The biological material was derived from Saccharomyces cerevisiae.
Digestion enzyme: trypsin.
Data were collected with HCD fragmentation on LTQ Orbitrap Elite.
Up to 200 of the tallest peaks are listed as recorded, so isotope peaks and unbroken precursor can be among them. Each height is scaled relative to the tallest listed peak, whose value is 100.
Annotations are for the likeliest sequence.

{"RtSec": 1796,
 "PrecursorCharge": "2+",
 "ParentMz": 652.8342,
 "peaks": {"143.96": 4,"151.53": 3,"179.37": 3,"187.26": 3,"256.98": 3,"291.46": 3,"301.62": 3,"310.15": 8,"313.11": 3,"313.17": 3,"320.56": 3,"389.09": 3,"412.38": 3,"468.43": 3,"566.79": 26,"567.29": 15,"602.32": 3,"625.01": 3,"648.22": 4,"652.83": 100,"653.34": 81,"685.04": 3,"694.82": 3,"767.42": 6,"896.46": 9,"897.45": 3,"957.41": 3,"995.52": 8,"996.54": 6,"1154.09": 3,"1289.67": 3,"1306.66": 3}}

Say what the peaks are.
y6+ = 767.42, y7+ = 896.46, y8+ = 995.52, y9++ = 566.79, y10++ = 602.32, b3+ = 310.15, y9++ iso1 = 567.29

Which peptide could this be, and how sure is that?
TAHVEYETAKR
Conf.: 99%

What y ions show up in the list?
y6, y7, y8, y9 and y10.

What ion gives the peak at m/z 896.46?
The peak at m/z 896.46 is the ion y7+, which here means the last 7 residues (EYETAKR), charge 1+.

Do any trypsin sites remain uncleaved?
1 found, after K10.

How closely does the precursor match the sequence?
Against the calculated m/z of 652.8333, the error is +1.4 ppm.